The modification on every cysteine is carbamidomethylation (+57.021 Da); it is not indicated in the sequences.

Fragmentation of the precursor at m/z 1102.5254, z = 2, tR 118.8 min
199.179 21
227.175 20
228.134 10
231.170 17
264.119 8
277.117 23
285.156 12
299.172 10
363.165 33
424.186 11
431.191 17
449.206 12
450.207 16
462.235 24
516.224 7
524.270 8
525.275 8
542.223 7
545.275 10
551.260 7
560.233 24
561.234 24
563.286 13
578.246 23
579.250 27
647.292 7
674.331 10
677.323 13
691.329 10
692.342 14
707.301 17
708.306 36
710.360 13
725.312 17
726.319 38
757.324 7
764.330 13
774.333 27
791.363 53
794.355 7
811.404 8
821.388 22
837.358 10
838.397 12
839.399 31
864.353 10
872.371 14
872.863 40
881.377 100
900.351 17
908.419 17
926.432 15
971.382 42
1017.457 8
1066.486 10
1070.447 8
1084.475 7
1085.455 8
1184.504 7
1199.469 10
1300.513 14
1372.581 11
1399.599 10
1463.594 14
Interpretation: YAQVTNNPENDGCINAVLLV [0.90]
Modifications: only the fixed ones | Formula: C94H150N26O33S | Monoisotopic mass: 2203.0579 Da | Precursor mass error: -9.8 ppm | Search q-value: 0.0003
Annotation:
231.170  y2
363.165  b3
462.235  b4
545.275  b5-H2O
563.286  b5
677.323  b6
774.333  b7-NH3
791.363  b7
1017.457  b9
1463.594  b13

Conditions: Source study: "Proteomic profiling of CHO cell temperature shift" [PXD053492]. Origin (species): Cricetulus griseus. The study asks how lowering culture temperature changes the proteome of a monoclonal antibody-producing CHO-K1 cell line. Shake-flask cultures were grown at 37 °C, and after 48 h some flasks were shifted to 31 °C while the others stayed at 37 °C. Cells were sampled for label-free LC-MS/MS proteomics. Sample conditions: strain: CHO-K1 (monoclonal antibody producing); material: cells; medium: SFM-II; treatment: temperature shift to 31 °C. The digestion used trypsin. Measured on Orbitrap Eclipse (HCD).